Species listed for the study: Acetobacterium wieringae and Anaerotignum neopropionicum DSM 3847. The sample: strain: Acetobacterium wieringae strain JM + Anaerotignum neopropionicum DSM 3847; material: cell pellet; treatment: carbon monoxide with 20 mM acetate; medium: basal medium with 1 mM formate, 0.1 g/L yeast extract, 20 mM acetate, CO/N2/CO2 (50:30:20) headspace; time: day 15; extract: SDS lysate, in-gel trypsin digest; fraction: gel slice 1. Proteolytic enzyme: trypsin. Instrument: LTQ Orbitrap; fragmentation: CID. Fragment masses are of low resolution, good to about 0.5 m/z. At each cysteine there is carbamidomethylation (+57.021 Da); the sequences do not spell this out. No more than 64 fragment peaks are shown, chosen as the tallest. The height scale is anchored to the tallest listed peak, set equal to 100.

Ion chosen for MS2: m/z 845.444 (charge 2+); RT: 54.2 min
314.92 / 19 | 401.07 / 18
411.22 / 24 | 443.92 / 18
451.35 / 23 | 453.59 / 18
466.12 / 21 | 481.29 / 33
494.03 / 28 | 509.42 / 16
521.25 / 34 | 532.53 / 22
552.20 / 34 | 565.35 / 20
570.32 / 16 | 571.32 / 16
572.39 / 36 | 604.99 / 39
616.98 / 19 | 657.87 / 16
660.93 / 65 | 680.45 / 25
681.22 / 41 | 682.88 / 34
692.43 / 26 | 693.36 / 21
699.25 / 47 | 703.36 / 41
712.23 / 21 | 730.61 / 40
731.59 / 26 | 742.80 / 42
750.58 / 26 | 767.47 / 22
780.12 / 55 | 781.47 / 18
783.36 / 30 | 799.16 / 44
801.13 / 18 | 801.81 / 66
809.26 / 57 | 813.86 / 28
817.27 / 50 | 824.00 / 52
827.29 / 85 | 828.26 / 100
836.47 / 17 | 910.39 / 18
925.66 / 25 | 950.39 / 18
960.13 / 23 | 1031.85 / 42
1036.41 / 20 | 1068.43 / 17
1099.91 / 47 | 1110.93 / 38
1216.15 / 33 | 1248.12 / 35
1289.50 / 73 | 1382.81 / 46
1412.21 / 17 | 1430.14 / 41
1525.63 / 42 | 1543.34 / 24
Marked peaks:
  572.39 y5
  703.36 y6
  1289.50 y12
  401.07 b4
  730.61 b7
  712.23 b7-H2O
  783.36 b8-H2O
  836.47 precursor-H2O^2+
Best hit: TLADTDIADAMQAILK
Probability: 0.99
Calculated monoisotopic mass: 1688.8655 Da
Share of listed intensity explained: 13%
Cleavages seen: 4 of 15
Protein: Phenylalanine--tRNA ligase beta subunit (pheT_1, A0A136WFE0)
Protein positions: 771-786
Organism: Anaerotignum neopropionicum
Observed mass: 1688.873 Da
Stretches of unproven order: T1-D4, T5-I7, A8-A10, Q12-K16